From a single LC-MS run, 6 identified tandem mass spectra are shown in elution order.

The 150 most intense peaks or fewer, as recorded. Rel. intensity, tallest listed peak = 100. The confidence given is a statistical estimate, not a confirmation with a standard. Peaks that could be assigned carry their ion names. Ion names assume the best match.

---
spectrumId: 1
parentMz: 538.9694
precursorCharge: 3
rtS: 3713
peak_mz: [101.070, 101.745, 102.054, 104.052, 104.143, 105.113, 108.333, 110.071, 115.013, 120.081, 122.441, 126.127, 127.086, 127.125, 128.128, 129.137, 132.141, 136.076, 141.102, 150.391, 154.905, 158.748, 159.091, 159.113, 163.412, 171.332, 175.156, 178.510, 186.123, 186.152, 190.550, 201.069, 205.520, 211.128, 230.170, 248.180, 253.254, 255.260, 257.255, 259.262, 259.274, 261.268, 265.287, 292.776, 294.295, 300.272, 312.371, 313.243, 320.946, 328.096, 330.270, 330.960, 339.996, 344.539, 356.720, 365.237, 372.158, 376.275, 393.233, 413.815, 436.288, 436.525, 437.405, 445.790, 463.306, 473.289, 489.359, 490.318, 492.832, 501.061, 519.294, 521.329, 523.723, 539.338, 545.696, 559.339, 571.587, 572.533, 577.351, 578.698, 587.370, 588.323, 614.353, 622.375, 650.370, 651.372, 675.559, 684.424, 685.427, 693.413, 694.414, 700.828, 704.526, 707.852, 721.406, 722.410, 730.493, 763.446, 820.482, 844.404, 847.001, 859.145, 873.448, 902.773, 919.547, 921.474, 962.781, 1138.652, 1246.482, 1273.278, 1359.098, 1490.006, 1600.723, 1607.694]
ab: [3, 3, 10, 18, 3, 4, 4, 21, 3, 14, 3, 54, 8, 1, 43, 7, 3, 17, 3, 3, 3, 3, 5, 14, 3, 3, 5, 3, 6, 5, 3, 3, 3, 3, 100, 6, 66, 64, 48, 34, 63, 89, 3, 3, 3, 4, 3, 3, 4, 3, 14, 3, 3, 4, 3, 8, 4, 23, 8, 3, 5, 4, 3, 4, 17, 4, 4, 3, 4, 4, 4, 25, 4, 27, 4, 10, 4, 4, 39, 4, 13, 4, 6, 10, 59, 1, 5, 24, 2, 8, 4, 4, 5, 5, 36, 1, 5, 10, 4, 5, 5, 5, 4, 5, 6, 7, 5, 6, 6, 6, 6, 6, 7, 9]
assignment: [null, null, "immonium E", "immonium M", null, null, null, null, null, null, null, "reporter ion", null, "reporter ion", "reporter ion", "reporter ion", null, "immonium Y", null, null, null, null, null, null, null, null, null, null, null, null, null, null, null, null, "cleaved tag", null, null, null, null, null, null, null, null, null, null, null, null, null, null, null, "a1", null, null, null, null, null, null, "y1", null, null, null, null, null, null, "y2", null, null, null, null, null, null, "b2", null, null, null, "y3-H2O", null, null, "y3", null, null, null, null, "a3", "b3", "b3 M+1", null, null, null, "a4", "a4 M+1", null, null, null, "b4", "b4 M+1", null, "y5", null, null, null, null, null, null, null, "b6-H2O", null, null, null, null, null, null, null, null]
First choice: K(+229.16)YEAMSVNSK(+229.16)
Confidence: very likely
Other candidates: -

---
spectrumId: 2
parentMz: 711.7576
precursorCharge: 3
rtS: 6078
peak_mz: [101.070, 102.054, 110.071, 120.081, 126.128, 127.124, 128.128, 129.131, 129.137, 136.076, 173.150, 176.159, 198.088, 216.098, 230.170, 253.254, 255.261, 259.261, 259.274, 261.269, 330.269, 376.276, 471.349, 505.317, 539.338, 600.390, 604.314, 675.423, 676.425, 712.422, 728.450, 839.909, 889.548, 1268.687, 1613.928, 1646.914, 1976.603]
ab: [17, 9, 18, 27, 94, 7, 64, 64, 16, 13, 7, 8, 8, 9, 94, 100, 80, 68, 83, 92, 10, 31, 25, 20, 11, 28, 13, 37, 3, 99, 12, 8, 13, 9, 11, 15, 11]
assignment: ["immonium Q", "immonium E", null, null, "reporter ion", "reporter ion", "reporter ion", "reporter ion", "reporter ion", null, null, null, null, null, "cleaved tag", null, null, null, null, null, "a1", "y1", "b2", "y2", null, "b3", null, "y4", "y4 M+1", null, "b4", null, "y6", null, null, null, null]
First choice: K(+229.16)LEQTSQSLTLGIEK(+229.16)
Confidence: very likely
Other candidates: (+229.16)-KLEQTSQSLTLGIEK(+229.16) - long shot

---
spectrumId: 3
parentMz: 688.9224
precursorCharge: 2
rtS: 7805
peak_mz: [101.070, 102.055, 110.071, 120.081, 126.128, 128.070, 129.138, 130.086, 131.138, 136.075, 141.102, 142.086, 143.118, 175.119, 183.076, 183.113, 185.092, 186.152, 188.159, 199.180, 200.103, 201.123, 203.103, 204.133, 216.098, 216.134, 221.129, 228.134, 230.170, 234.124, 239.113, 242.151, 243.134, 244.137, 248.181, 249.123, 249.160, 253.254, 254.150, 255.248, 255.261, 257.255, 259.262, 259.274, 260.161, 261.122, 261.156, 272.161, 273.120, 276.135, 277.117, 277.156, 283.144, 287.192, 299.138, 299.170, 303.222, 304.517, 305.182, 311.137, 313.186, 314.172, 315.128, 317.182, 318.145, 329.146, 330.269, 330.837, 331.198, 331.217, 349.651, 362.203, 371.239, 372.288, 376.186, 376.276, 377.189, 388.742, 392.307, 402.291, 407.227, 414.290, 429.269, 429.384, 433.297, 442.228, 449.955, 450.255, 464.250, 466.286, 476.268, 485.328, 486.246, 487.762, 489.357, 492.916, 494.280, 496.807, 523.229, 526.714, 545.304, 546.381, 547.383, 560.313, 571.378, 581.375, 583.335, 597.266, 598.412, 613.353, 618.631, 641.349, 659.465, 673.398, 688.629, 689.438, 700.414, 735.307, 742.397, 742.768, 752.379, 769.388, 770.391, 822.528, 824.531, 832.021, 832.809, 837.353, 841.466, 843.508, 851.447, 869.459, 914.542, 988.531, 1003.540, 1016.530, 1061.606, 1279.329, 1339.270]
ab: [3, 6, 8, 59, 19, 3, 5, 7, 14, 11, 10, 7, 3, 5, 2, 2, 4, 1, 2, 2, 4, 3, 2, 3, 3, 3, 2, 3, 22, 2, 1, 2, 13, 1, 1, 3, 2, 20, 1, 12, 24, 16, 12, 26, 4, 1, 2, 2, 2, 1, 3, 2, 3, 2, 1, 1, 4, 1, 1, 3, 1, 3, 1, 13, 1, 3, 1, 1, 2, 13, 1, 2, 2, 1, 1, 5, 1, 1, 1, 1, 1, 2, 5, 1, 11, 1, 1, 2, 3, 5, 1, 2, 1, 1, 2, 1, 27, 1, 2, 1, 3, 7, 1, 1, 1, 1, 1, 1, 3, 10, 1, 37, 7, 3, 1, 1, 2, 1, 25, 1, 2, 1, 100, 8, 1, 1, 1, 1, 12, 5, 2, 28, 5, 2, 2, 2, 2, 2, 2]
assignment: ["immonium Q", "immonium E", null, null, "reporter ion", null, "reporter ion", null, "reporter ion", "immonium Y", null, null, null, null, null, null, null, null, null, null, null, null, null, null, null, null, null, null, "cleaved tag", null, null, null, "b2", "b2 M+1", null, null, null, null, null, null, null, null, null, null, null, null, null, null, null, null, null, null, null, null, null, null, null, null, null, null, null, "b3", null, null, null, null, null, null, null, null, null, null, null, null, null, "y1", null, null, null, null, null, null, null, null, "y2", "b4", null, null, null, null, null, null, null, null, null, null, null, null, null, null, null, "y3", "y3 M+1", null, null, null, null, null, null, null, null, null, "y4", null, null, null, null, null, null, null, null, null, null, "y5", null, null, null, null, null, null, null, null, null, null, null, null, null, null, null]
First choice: IEAQIYLLGK(+229.16)
Confidence: very likely
Other candidates: -

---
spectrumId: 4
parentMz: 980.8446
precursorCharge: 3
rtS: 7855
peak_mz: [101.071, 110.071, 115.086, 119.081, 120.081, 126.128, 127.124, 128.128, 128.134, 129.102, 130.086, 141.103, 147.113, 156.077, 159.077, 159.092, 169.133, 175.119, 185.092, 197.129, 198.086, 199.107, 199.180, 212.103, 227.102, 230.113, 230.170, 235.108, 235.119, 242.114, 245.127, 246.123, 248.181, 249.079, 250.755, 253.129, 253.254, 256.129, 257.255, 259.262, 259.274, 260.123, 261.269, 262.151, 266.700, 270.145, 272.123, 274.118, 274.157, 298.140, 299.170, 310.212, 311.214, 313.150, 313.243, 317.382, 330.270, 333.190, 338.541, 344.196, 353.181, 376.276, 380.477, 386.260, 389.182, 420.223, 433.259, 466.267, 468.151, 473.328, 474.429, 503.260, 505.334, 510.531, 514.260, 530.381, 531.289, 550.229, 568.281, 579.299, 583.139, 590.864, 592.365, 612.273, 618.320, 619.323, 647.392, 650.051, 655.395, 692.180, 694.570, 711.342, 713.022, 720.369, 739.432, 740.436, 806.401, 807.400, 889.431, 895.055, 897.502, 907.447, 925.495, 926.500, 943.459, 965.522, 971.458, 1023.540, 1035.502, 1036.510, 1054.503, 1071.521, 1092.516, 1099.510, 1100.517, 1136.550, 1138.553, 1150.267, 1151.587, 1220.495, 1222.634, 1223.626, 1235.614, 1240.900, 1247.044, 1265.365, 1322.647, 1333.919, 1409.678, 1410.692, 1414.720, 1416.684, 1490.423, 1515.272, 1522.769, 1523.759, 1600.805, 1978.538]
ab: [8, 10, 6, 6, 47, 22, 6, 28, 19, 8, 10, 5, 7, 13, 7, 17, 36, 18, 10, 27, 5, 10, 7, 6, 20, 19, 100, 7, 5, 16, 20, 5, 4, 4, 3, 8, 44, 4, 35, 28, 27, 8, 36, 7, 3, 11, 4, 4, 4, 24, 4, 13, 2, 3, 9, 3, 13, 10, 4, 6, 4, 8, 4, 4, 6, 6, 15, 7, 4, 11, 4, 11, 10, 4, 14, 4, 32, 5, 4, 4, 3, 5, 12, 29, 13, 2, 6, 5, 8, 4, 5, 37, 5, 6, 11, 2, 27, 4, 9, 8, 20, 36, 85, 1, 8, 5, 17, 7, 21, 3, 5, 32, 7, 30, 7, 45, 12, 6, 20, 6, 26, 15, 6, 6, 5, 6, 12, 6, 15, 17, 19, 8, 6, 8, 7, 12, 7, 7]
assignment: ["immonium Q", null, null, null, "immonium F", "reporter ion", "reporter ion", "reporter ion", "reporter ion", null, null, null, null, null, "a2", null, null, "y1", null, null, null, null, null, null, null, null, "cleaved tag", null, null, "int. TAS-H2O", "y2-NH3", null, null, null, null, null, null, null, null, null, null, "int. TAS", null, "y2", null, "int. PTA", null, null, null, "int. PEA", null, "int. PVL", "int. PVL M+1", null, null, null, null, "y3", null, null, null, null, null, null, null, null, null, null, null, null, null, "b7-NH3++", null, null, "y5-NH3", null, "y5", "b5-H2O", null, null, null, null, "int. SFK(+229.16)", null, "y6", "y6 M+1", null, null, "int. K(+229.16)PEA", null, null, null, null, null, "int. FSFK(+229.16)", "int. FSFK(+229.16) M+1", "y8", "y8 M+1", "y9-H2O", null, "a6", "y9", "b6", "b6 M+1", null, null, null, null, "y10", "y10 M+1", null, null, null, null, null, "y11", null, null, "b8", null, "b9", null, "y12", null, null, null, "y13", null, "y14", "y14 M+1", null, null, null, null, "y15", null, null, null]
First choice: ADFSFK(+229.16)PEAPVLSSVTQTSTSPTASR
Confidence: near certain
Other candidates: -

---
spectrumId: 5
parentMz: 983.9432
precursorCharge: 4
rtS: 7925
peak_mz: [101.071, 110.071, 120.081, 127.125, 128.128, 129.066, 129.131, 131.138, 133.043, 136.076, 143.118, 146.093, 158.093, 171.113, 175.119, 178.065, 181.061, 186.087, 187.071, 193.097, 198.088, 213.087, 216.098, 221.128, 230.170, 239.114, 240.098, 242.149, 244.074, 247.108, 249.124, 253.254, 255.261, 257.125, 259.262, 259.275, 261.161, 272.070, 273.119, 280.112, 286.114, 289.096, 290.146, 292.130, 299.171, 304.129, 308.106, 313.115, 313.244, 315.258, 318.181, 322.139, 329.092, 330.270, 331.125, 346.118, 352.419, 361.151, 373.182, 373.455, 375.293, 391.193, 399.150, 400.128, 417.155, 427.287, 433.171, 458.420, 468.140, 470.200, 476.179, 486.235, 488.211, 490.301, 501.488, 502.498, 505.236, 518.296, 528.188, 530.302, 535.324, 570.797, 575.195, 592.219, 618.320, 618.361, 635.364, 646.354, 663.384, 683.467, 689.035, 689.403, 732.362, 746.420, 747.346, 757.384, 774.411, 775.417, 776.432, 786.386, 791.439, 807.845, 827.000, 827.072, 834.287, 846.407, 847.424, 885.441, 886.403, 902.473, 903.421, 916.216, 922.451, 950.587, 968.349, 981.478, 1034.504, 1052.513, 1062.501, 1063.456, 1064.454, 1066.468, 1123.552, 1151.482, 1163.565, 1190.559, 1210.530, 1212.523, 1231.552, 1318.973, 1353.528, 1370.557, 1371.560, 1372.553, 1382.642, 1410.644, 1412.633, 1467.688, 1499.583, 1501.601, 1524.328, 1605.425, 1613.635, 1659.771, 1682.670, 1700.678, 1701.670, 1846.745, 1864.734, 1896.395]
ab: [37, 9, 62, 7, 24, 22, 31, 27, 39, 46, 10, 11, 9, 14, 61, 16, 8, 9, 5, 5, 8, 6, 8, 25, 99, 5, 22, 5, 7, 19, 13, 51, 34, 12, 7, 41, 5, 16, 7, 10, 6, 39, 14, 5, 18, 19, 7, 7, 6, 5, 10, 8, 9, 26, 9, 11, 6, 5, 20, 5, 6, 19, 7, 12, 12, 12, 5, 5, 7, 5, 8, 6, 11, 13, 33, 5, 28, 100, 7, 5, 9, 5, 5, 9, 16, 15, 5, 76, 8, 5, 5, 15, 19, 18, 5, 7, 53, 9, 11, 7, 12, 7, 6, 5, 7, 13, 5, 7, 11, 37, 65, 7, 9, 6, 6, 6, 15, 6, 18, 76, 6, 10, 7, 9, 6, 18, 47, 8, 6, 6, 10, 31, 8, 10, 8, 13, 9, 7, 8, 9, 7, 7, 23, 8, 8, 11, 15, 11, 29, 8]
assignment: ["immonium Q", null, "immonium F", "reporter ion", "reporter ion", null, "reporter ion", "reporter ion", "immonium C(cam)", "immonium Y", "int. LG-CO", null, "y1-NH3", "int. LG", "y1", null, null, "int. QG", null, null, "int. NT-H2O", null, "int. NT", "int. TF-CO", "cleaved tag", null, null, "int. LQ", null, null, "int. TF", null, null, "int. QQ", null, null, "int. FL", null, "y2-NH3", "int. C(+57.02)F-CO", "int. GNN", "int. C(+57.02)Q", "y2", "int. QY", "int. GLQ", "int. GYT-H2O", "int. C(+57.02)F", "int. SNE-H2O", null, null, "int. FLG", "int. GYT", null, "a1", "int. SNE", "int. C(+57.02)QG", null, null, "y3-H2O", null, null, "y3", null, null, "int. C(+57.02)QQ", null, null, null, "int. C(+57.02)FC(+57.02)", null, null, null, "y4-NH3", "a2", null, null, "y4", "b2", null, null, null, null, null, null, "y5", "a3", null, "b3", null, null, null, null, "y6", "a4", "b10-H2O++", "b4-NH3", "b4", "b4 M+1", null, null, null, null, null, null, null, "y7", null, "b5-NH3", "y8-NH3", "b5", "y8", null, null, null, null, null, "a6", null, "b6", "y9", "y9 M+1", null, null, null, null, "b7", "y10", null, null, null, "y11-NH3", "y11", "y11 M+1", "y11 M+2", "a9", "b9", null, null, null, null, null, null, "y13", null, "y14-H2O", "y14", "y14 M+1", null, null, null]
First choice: K(+229.16)C(+57.02)QQQC(+57.02)QGYTFLGLQYSNEC(+57.02)FC(+57.02)GNNLNTDR
Confidence: near certain
Other candidates: -

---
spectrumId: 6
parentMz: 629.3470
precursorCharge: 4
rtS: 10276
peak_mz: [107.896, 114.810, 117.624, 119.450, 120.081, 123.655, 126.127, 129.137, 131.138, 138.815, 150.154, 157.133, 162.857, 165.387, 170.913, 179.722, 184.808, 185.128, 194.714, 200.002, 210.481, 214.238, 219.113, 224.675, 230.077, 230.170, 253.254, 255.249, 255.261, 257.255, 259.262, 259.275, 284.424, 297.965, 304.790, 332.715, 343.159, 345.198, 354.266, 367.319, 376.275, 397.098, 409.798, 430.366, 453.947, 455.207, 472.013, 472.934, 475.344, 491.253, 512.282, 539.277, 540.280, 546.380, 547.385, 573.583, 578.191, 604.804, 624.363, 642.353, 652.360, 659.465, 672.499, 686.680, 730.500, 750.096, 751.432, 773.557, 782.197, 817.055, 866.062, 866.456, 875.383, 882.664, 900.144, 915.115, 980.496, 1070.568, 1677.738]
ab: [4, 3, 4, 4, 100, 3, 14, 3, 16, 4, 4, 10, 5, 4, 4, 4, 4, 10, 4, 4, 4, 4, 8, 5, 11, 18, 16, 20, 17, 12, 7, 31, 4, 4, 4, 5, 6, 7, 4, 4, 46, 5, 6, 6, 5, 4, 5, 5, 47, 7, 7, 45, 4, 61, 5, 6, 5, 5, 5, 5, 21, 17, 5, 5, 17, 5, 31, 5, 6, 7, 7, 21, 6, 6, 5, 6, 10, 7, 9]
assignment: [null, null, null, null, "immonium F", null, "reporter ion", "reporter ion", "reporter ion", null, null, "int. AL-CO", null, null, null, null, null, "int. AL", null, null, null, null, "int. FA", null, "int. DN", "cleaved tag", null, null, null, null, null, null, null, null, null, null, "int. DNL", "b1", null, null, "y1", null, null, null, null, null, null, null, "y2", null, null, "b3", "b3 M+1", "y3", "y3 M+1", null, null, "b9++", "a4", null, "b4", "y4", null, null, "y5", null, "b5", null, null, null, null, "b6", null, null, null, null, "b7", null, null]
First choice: (+229.16)-N(+0.98)GHLVDNLDNDSLFALAVK(+229.16)
Confidence: near certain
Other candidates: -

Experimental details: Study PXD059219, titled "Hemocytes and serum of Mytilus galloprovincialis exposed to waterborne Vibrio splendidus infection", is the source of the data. The sample was obtained from Mytilus galloprovincialis. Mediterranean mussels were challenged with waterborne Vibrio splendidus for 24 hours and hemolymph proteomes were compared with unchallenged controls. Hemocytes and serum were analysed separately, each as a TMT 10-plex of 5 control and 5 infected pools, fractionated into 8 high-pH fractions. Conditions of this sample: run type: fraction series; material: hemocytes; tmt mix: 5 control and 5 Vibrio splendidus infected pools; fraction: high pH fraction 5. The enzyme used for digestion was trypsin. Instrument of acquisition: LTQ Orbitrap Elite.